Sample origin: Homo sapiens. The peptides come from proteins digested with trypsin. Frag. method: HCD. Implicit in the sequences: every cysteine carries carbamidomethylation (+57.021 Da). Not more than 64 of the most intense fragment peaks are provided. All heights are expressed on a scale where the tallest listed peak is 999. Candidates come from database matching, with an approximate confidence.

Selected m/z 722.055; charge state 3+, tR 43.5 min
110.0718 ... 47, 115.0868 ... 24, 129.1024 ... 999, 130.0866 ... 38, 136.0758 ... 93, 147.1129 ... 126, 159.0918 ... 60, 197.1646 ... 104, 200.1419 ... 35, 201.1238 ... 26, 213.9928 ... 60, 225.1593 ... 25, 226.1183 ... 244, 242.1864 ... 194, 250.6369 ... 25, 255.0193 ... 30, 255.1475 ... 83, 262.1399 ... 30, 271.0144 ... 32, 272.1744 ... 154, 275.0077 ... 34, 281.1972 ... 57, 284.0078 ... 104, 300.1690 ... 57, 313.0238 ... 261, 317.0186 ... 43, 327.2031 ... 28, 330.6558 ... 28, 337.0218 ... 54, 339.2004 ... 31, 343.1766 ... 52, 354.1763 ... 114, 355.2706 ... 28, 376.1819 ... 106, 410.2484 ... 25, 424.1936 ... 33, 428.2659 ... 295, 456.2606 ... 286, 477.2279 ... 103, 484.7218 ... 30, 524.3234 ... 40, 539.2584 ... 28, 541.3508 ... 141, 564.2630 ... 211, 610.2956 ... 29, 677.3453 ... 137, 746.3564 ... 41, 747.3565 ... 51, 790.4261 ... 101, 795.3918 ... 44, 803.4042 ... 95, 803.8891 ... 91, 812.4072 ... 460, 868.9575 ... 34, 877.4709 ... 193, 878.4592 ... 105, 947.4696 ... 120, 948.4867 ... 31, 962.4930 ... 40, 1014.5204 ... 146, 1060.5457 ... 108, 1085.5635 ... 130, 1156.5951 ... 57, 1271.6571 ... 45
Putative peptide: IKWLPQQNAAHSLLSTNDK [very high]
Formula: C96H154N28O29
Share of listed intensity explained: 68%
Backbone bonds with an ion: 14 of 18
Source protein: Serine/threonine-protein phosphatase 2A 55 kDa regulatory subunit B gamma isoform (PPP2R2C, Q9Y2T4)
Order not fixed by the main ion series: I1-K2, P5-N8
Ions assigned:
110.0718 ... 47 = imm H, 115.0868 ... 24 = unassigned, 129.1024 ... 999 = y1-H2O, 130.0866 ... 38 = y1-NH3, 136.0758 ... 93 = unassigned, 147.1129 ... 126 = y1, 159.0918 ... 60 = imm W, 197.1646 ... 104 = unassigned, 200.1419 ... 35 = unassigned, 201.1238 ... 26 = internal SL, 213.9928 ... 60 = unassigned, 225.1593 ... 25 = b2-NH3, 226.1183 ... 244 = internal PQ, 242.1864 ... 194 = b2, 250.6369 ... 25 = unassigned, 255.0193 ... 30 = unassigned, 255.1475 ... 83 = unassigned, 262.1399 ... 30 = y2, 271.0144 ... 32 = unassigned, 272.1744 ... 154 = internal WL-CO, 275.0077 ... 34 = unassigned, 281.1972 ... 57 = unassigned, 284.0078 ... 104 = unassigned, 300.1690 ... 57 = internal WL, 313.0238 ... 261 = unassigned, 317.0186 ... 43 = unassigned, 327.2031 ... 28 = unassigned, 330.6558 ... 28 = unassigned, 337.0218 ... 54 = unassigned, 339.2004 ... 31 = internal LPQ, 343.1766 ... 52 = unassigned, 354.1763 ... 114 = internal PQQ, 355.2706 ... 28 = unassigned, 376.1819 ... 106 = y3, 410.2484 ... 25 = unassigned, 424.1936 ... 33 = unassigned, 428.2659 ... 295 = b3, 456.2606 ... 286 = unassigned, 477.2279 ... 103 = y4, 484.7218 ... 30 = unassigned, 524.3234 ... 40 = b4-NH3, 539.2584 ... 28 = internal PQQNA, 541.3508 ... 141 = b4, 564.2630 ... 211 = y5, 610.2956 ... 29 = internal PQQNAA, 677.3453 ... 137 = y6, 746.3564 ... 41 = unassigned, 747.3565 ... 51 = unassigned, 790.4261 ... 101 = y7, 795.3918 ... 44 = unassigned, 803.4042 ... 95 = y15-H2O²⁺, 803.8891 ... 91 = y15-NH3²⁺, 812.4072 ... 460 = y15²⁺, 868.9575 ... 34 = y16²⁺, 877.4709 ... 193 = y8, 878.4592 ... 105 = unassigned, 947.4696 ... 120 = unassigned, 948.4867 ... 31 = unassigned, 962.4930 ... 40 = unassigned, 1014.5204 ... 146 = y9, 1060.5457 ... 108 = unassigned, 1085.5635 ... 130 = y10, 1156.5951 ... 57 = y11, 1271.6571 ... 45 = unassigned